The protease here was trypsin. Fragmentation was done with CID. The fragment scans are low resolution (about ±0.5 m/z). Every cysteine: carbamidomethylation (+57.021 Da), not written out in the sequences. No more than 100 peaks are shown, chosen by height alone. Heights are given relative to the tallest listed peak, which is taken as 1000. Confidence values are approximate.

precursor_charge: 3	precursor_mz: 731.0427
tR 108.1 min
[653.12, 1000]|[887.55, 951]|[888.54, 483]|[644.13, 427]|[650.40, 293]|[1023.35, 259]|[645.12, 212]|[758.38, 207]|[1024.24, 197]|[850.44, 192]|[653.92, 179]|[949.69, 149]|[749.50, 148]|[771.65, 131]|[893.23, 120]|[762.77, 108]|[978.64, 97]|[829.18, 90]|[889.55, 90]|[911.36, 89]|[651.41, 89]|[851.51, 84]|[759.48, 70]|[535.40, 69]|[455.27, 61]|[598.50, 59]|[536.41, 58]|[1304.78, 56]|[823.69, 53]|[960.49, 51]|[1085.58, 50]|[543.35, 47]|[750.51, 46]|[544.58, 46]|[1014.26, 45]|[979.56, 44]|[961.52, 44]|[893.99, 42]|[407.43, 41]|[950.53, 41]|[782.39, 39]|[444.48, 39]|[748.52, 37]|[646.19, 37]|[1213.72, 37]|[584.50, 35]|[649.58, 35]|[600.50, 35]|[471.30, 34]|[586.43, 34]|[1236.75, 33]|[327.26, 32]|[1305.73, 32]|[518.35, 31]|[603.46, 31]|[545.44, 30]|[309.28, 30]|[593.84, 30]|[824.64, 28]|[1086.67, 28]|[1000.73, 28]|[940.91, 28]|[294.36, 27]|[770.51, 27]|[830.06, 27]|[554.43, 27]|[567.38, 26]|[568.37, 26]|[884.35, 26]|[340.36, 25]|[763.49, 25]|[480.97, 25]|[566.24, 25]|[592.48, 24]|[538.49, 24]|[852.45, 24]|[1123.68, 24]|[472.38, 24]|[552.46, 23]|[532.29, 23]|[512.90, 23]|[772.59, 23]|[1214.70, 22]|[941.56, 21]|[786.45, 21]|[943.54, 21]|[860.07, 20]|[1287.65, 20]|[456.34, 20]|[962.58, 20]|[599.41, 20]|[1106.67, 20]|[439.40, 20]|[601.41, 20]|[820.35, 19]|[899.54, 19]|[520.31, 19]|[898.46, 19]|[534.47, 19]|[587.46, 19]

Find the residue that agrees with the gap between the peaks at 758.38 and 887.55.
Difference 129.17, in line with glutamate (E) (residue mass 129.04).

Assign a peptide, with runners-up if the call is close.
#1 RM(+15.99)LDILEPTQQTVDQLM(+15.99)K (high)

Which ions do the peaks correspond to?
294.36 y2, 407.43 y3, 532.29 b4, 535.40 y4, 644.13 y11-18^2, 650.40 y5, 651.41 y5 iso1, 653.12 y11^2, 749.50 y6, 750.51 y6 iso1, 758.38 b6, 759.48 b6 iso1, 762.77 b13-18^2, 771.65 b13^2, 829.18 b14^2, 850.44 y7, 851.51 y7 iso1, 887.55 b7, 888.54 b7 iso1, 893.23 b15^2, 949.69 b16^2, 978.64 y8, 979.56 y8 iso1, 1023.35 b17^2, 1085.58 b9, 1086.67 b9 iso1, 1106.67 y9, 1213.72 b10, 1214.70 b10 iso1, 1304.78 y11, 1305.73 y11 iso1